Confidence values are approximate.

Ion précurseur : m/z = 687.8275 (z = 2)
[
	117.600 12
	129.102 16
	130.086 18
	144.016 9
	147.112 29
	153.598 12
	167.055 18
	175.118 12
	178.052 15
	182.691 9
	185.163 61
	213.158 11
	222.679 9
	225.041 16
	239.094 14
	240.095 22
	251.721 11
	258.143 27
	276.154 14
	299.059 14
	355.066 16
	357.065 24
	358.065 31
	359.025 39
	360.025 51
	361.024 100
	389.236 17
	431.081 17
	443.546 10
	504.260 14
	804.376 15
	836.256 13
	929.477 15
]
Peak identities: 129.102 [y1-H2O] | 130.086 [y1-NH3] | 147.112 [y1] | 185.163 [a2] | 213.158 [b2] | 258.143 [y2-H2O] | 276.154 [y2] | 389.236 [y3] | 504.260 [y4] | 804.376 [y6]
Best hit: VLNEDHYDLEK
Probability correct: 0.99
PTMs: none | Molecular formula: C60H91N15O22 | Theoretical neutral mass: 1373.6463 Da | Cleavages seen: 6 of 10 | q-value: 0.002 | Protein match: Lon protease (lon, A0A0K2GGH6) | Order not fixed by the main ion series: V1-L2, N3-D5, H6-Y7

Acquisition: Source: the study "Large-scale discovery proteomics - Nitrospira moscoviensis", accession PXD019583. Species sampled: Nitrospira moscoviensis. Digestion: trypsin. Mass spectrometer used: Q Exactive.